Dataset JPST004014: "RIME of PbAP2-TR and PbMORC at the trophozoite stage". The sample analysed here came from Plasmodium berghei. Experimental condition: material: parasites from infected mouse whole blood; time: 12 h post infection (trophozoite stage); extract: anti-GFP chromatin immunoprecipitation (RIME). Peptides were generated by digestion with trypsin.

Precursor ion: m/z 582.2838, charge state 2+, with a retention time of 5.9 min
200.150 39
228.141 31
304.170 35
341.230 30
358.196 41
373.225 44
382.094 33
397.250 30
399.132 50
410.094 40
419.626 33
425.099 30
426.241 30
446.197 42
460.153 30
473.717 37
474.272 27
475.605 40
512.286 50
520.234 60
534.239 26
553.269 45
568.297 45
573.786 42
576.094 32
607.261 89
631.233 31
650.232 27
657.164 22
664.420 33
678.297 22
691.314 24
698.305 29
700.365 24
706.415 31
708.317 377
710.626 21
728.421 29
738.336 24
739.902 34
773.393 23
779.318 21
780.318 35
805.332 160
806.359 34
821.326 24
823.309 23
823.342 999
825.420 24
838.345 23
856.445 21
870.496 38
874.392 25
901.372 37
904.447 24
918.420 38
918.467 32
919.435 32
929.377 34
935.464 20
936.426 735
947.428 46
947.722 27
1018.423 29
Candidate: NLIDTSSEER, 0.99
Chemical formula: C46H78N14O21
Precursor mass error: +5.5 ppm
Backbone bonds with an ion: 5 of 9
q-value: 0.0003
Protein match: Clustered-asparagine-rich protein, putative (PBK173_000478200, A0A0Z0B5X9)
Protein positions: 88-97
Precursor neutral mass: 1162.553 Da
Order not fixed by the main ion series: N1-L2, S7-R10
Matched peaks: 520.234 y4 | 607.261 y5 | 708.317 y6 | 823.342 y7 | 936.426 y8 | 805.332 y7-H2O | 918.420 y8-H2O